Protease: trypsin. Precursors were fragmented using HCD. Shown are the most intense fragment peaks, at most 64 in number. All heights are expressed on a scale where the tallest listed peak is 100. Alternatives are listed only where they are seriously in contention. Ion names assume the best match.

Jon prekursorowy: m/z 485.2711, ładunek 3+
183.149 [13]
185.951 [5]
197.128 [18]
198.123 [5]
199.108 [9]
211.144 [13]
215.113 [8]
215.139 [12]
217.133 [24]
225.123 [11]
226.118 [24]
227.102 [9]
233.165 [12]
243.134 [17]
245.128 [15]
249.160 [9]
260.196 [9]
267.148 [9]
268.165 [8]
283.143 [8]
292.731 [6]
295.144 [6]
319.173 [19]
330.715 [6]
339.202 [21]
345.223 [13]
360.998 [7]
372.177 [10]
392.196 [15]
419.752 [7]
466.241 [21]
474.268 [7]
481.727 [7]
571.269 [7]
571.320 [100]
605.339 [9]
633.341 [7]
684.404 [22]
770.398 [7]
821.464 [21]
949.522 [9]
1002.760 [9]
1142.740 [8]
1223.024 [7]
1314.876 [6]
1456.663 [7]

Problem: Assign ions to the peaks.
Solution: {"int LP-CO": 183.149, "int PE-CO": 199.108, "int LP": 211.144, "a2": 217.133, "int PE": 227.102, "b2": 245.128, "int FF-CO": 267.148, "int FF": 295.144, "y3": 345.223, "b3": 392.196, "y4": 474.268, "y5": 571.320, "y10 2+": 605.339, "b5": 633.341, "y6": 684.404, "b6": 770.398, "y7": 821.464, "y8": 949.522}

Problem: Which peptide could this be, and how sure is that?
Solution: PFFIQHLPEVAR
Reliability: 0.99
Next best: -